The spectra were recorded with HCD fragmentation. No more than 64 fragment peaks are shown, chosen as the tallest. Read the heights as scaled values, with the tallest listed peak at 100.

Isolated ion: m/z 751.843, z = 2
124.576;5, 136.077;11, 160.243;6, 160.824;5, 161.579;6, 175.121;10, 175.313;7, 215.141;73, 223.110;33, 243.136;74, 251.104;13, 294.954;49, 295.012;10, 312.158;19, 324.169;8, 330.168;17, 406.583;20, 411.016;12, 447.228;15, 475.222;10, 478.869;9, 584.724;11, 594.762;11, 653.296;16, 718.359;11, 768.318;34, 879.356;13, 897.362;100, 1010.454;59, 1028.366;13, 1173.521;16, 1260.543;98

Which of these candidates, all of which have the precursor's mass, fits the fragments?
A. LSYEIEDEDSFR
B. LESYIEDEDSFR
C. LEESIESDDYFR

(B)
Matched b and y ions by option: 5 for A, 9 for B and 3 for C.

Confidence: 99%
Marked peaks:
mz,ion
175.121,y1 +R
653.296,y5
768.318,y6 +D
897.362,y7 +E
1010.454,y8 +I
1173.521,y9 +Y
1260.543,y10 +S
243.136,b2 +LE
330.168,b3 +S
879.356,y7-H2O
312.158,b3-H2O
475.222,b4-H2O
215.141,a2
223.110,int. SY-CO
251.104,int. SY
136.077,imm. Y